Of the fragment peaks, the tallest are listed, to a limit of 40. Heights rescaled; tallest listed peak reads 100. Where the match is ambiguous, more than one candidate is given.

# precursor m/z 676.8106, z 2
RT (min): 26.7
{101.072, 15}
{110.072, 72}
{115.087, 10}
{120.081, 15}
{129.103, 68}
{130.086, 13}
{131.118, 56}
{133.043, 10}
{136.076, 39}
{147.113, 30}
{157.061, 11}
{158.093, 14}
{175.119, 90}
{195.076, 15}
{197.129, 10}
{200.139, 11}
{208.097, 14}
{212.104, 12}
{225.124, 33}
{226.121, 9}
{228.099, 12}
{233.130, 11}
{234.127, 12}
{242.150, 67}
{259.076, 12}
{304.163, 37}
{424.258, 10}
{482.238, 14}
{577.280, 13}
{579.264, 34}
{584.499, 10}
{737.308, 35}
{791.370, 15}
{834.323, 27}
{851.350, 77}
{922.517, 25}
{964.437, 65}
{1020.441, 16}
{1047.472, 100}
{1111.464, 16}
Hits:
  LQM[+15.9949]LNC[+57.0215]C[+57.0215]IER - 99%
PTMs: oxidation on M3, carbamidomethylation on C6 and carbamidomethylation on C7 | Elemental formula: C53H93N17O18S3 | Calculated mass: 1351.6047 Da | Error: +1.5 ppm | Share of listed intensity explained: 52% | Protein match: Rab3 GTPase-activating protein catalytic subunit (RAB3GAP1, Q15042) | Residues: 517-526 | Protein's organism: Homo sapiens | Order not fixed by the main ion series: L1-Q2, C7-I8
Identified fragments: 175.12 (y1) | 304.16 (y2) | 577.28 (y4) | 737.31 (y5) | 851.35 (y6) | 964.44 (y7) | 1111.46 (y8) | 242.15 (b2) | 158.09 (y1-17) | 834.32 (y6-17) | 1047.47 (y8-64) | 225.12 (b2-17) | 101.07 (imm(Q)) | 133.04 (imm(C(cam)))

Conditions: Source organism: Homo sapiens. Experimental condition: strain: HUVEC (primary human umbilical vein endothelial cells); material: endothelial cells; extract: cytoplasmic protein fraction; treatment: untreated control; method: Q Exactive, data-dependent acquisition, label-free. Digestion: trypsin. Fragmented using HCD.